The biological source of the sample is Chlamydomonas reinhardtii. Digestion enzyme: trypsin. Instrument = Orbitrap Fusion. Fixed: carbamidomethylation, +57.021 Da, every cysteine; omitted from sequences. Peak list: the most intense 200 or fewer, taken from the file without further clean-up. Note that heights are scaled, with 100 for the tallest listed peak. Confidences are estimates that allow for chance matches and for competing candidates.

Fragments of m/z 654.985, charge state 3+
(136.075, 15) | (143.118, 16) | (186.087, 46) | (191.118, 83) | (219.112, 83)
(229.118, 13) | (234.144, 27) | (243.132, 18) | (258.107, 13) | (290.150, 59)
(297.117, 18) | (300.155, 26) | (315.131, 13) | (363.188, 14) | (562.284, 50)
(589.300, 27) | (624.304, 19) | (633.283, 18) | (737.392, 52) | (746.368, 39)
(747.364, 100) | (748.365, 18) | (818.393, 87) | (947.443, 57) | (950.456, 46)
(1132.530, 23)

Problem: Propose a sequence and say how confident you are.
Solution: AFAVEALEGQEAGQAQESK [99%]

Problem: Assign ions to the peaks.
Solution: internal GQ (186.09), a2 (191.12), b2 (219.11), internal VE (229.12), y2 (234.14), internal LE (243.13), internal QE (258.11), b3 (290.15), internal EGQ-H2O (297.12), internal AVE (300.16), internal EGQ (315.13), y3 (363.19), y5 (562.28), b6 (589.30), y7 (747.36), y7 13C (748.37), y8 (818.39), y9 (947.44), y11 (1132.53)

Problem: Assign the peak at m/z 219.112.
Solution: The peak at m/z 219.112 belongs to b2, i.e. the first 2 residues (AF), charge 1+.

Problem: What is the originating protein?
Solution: Peptidase M20 dimerisation domain-containing protein (CHLRE_17g728100v5, A0A2K3CQS1), residues 428 to 446.